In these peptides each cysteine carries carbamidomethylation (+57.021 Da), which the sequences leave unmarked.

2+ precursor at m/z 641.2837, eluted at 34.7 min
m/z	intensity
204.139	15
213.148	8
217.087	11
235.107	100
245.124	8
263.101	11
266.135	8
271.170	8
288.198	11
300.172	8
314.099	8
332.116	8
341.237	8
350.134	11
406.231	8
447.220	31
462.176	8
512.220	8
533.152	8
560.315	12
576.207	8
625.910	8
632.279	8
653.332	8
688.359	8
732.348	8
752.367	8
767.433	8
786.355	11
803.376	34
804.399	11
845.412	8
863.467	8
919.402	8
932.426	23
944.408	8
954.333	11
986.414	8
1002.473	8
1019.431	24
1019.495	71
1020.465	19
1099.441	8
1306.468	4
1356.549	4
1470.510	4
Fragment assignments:
  235.107 a2
  263.101 b2
  350.134 b3
  447.220 y4
  632.279 prec-H2O++
  688.359 y6
  786.355 y7-NH3
  803.376 y7
  932.426 y8
Candidate peptides: {"DFSEDQLNEGK": "very high"}
Modified residues: none
Formula: C53H80N14O23
Share of listed intensity explained: 38%
Residues whose order the peaks leave open: D1-F2, Q6-L7, N8-K11

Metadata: The sample analysed here came from Oncorhynchus mykiss. Sample details: material: posterior intestinal mucosa; treatment: Yersinia ruckeri biotype 1 (CSF007-82) bath exposure; time: 3 days post exposure; extract: FASP tryptic digest. Proteolytic enzyme: trypsin. MS/MS acquired on TripleTOF 5600.